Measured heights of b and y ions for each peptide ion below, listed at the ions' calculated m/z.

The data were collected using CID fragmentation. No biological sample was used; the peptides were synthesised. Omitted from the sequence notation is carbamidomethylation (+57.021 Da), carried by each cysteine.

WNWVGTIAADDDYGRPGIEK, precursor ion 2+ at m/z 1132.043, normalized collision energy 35
487.2088	15	b3
543.3137	20	y5
586.2772	5	b4
643.2987	3	b5
699.4148	7	y6
744.3464	2	b6
756.4363	13	y7
760.3730	2	y14^2
810.8969	5	y15^2
839.4076	30	y16^2
857.4304	11	b7
888.9418	18	y17^2
909.4157	1	b16^2
919.4996	78	y8
928.4676	6	b8
981.9814	33	y18^2
999.5047	13	b9
1034.5265	44	y9
1039.0029	6	y19^2
1058.9897	7	b19^2
1114.5316	46	b10
1149.5535	46	y10
1229.5586	9	b11
1264.5804	35	y11
1335.6176	47	y12
1344.5854	17	b12
1406.6547	100	y13
1507.6488	2	b13
1519.7388	26	y14
1620.7864	11	y15
1677.8079	64	y16
1720.7714	34	b15
1776.8762	11	y17
1962.9556	2	y18
1987.9297	4	b18

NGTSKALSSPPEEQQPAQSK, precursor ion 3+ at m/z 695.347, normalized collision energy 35
234.1448	10	y2
273.1194	2	b3
362.2034	4	y3
393.7089	1	y7^2
433.2405	2	y4
458.2302	2	y8^2
472.2458	3	b10^2
488.2463	2	b5
530.2933	84	y5
559.2834	2	b6
571.2778	5	y10^2
585.2935	5	b12^2
619.8042	100	y11^2
649.8148	11	b13^2
658.3519	17	y6
663.3203	33	y12^2
672.3675	15	b7
706.8362	6	y13^2
713.8441	12	b14^2
759.3995	21	b8
763.3783	1	y14^2
777.8734	35	b15^2
786.4105	11	y7
798.8969	2	y15^2
846.4316	68	b9
861.9183	10	b17^2
862.9443	4	y16^2
906.4603	20	y17^2
915.4531	7	y8
925.9476	48	b18^2
943.4843	2	b10
956.9842	9	y18^2
969.4636	8	b19^2
985.4949	2	y19^2
1044.4956	2	y9
1141.5483	13	y10
1169.5797	2	b12
1238.6012	2	y11
1298.6223	1	b13

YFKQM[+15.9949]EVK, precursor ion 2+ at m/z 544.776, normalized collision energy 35
246.1812	43	y2
284.1499	9	b4^2
311.1390	20	b2
357.6676	9	b5^2
375.2238	3	y3
389.7100	57	y6^2
439.2340	6	b3
463.2442	49	y7^2
471.7231	3	b7^2
522.2592	17	y4
567.2925	11	b4
650.3178	54	y5
714.3279	17	b5
778.4128	100	y6
843.3705	54	b6
925.4811	11	y7
942.4390	29	b7

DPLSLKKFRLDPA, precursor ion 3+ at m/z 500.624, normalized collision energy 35
187.1077	38	y2
213.0870	4	b2
326.1711	8	b3
423.7452	8	y7^2
465.2764	4	b8^2
543.3269	8	b9^2
544.3348	12	y9^2
587.8508	65	y10^2
599.8690	92	b10^2
644.3928	62	y11^2
657.3824	100	b11^2
692.9192	8	y12^2
705.9088	12	b12^2
718.3882	4	y6

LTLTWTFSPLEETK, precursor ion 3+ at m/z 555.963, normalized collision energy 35
215.1390	4	b2
248.1605	4	y2
310.1685	4	y5^2
358.6949	100	y6^2
377.2031	2	y3
402.2109	48	y7^2
429.2708	4	b4
506.2457	15	y4
526.2689	85	y9^2
615.3501	31	b5
619.3297	8	y5
669.8325	2	y11^2
716.3978	67	b6
726.3745	4	y12^2
776.8983	2	y13^2
803.4146	33	y7
863.4662	4	b7
950.4982	12	b8

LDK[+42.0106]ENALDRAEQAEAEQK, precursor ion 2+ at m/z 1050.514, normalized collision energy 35
399.2238	2	b3
404.2140	2	y3
475.2511	11	y4
528.2664	1	b4
604.2937	4	y5
649.3228	3	b11^2
675.3308	6	y6
713.3464	5	b6
748.8706	3	b13^2
786.8843	13	y14^2
803.3893	4	y7
813.3919	3	b14^2
826.4305	2	b7
848.9105	2	b15^2
851.4056	2	y15^2
913.4318	4	b16^2
932.4319	4	y8
936.4583	100	y16^2
941.4575	8	b8
977.4611	2	b17^2
993.9718	2	y17^2
1003.4691	2	y9
1097.5586	4	b9
1159.5702	26	y10
1168.5957	5	b10
1274.5972	4	y11
1297.6383	19	b11
1387.6812	2	y12
1425.6969	10	b12
1458.7183	2	y13
1496.7340	10	b13
1572.7612	3	y14
1625.7766	15	b14
1696.8137	8	b15
1825.8562	14	b16
1953.9148	1	b17

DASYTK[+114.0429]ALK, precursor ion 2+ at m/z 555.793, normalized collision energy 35
187.0713	11	b2
260.1969	7	y2
274.1034	12	b3
287.1896	1	y4^2
331.2340	12	y3
337.7134	1	y5^2
390.6798	5	b6^2
419.2451	19	y6^2
426.1983	1	b7^2
437.1667	2	b4
462.7611	100	y7^2
482.7404	3	b8^2
498.2797	74	y8^2
538.2144	49	b5
573.3719	21	y4
674.4196	56	y5
780.3522	6	b6
837.4828	39	y6
851.3893	11	b7
924.5149	35	y7
964.4734	47	b8

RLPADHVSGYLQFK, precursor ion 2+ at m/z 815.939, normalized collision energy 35
270.1924	2	b2
294.1812	7	y2
395.2219	2	b7^2
421.7240	2	y7^2
422.2398	4	y3
438.2823	7	b4
467.2487	7	b9^2
535.3239	15	y4
539.7877	5	y9^2
548.7803	14	b10^2
553.3093	100	b5
605.3224	23	b11^2
632.8196	1	y11^2
669.3517	62	b12^2
681.3461	2	y12^2
690.3682	7	b6
698.3872	3	y5
737.8881	5	y13^2
742.8859	49	b13^2
755.4086	11	y6
789.4366	25	b7
842.4407	18	y7
876.4686	12	b8
933.4901	6	b9
941.5091	5	y8
1078.5680	91	y9
1096.5535	13	b10
1193.5950	3	y10
1209.6375	23	b11
1337.6960	21	b12
1361.6848	8	y12
1474.7689	2	y13
1484.7645	5	b13

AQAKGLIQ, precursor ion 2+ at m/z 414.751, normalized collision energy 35
147.0764	35	y1
200.1030	40	b2
260.1605	15	y2
271.1401	9	b3
315.2027	1	y6^2
341.7159	5	b7^2
379.2320	14	y7^2
399.2350	5	b4
430.2660	4	y4
558.3610	12	y5
569.3406	17	b6
629.3981	100	y6
682.4246	97	b7

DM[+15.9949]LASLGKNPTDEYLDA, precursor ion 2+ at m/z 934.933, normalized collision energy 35
318.1660	3	y3
376.1537	4	b3
447.1908	7	b4
481.2293	6	y4
534.2228	4	b5
572.7870	2	b11^2
583.2722	2	y10^2
610.2719	5	y5
630.3005	6	b12^2
647.3069	8	b6
694.8218	10	b13^2
704.3284	7	b7
711.8410	3	y13^2
725.2988	4	y6
747.3596	3	y14^2
776.3534	48	b14^2
803.9016	4	y15^2
826.3465	4	y7
832.4233	71	b8
877.4193	13	y16^2
890.4089	100	b16^2
923.3993	16	y8
946.4662	22	b9
1037.4421	13	y9
1043.5190	3	b10
1144.5667	13	b11
1165.5371	9	y10
1222.5586	25	y11
1259.5936	16	b12
1335.6427	4	y12
1388.6362	19	b13
1422.6747	12	y13
1493.7118	2	y14
1551.6996	17	b14
1606.7959	1	y15

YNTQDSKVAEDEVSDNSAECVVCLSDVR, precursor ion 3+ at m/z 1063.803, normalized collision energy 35
389.2143	11	y3
476.2463	25	y4
507.2198	1	b4
589.3304	16	y5
622.2467	4	b5
626.2780	1	b11^2
690.7993	5	b12^2
709.2787	4	b6
740.3336	5	b13^2
749.3610	100	y6
754.8452	2	y13^2
783.8495	2	b14^2
837.3737	6	b7
841.3630	6	b15^2
848.4294	58	y7
855.8747	9	y15^2
898.3845	9	b16^2
905.4089	5	y16^2
936.4421	14	b8
941.9005	18	b17^2
947.4979	21	y8
969.9302	10	y17^2
977.4191	10	b18^2
1007.4792	10	b9
1041.9403	19	b19^2
1091.9650	4	y19^2
1107.5286	34	y9
1121.9557	4	b20^2
1127.4835	5	y20^2
1136.5219	10	b10
1171.4899	21	b21^2
1177.0177	2	y21^2
1221.0240	11	b22^2
1236.5712	27	y10
1241.0652	3	y22^2
1251.5488	5	b11
1284.5813	10	y23^2
1301.0394	18	b23^2
1307.6083	14	y11
1342.0947	4	y24^2
1357.5814	19	b24^2
1380.5914	5	b12
1394.6403	9	y12
1401.0974	3	b25^2
1406.1240	4	y25^2
1456.6478	2	y26^2
1458.6110	4	b26^2
1479.6598	16	b13
1508.1451	2	b27^2
1508.6832	22	y13
1513.6693	1	y27^2
1566.6918	2	b14
1623.7101	3	y14
1681.7188	3	b15
1710.7422	7	y15
1795.7617	1	b16

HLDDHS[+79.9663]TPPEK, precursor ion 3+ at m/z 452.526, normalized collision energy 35
147.1128	17	y1
235.6341	5	y4^2
241.1057	2	b4^2
251.1503	17	b2
276.1554	4	y2
286.1579	2	y5^2
309.6352	78	b5^2
366.1772	57	b3
369.6571	2	y6^2
373.2082	28	y3
393.1343	39	b6^2
438.1866	100	y7^2
443.6582	48	b7^2
470.2609	68	y4
481.2041	39	b4
492.1846	10	b8^2
495.7000	90	y8^2
540.7109	18	b9^2
553.2135	23	y9^2
571.3086	27	y5
605.2322	87	b10^2
609.7556	31	y10^2
618.2631	6	b5
738.3069	18	y6
886.3091	4	b7

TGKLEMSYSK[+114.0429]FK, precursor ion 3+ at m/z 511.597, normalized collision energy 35
159.0764	1	b2
200.6314	3	b4^2
265.1526	1	b5^2
268.6632	1	y3^2
287.1714	5	b3
294.1812	34	y2
312.1792	13	y4^2
330.6729	9	b6^2
374.1889	19	b7^2
393.7109	41	y5^2
400.2554	5	b4
437.2269	26	y6^2
455.7206	21	b8^2
499.2366	71	b9^2
502.7471	27	y7^2
529.2980	17	b5
536.3191	42	y3
567.2684	2	y8^2
620.3055	25	b10^2
623.3511	100	y4
660.3385	30	b6
687.8579	11	y10^2
693.8397	17	b11^2
716.3687	8	y11^2
747.3705	30	b7
786.4145	33	y5
873.4465	12	y6
910.4339	11	b8
997.4659	1	b9